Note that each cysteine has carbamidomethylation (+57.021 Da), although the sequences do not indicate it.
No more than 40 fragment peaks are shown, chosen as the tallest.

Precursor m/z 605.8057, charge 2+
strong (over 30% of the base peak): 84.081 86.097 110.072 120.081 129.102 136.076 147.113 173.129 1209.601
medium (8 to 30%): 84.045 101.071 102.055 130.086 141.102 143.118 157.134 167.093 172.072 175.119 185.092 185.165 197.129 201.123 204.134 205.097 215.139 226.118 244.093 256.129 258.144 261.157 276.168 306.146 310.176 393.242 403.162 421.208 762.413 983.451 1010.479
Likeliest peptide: KVEFLECSAK [55%]
Assignments:
* 84.05 = immonium E-18
* 84.08 = immonium K-17
* 86.10 = immonium L/I
* 102.06 = immonium E
* 120.08 = immonium F
* 129.10 = y1-18
* 130.09 = y1-17
* 147.11 = y1
* 201.12 = y2-17
* 403.16 = LEC internal
* 983.45 = y8

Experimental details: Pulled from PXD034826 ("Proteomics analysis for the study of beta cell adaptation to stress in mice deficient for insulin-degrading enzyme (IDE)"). Sample: Mus musculus. Sample details: strain: NOD; material: pancreatic islets. Proteolytic enzyme: trypsin. Data acquired on timsTOF. Fragments with a clear isotope pattern were recalculated as singly charged ions.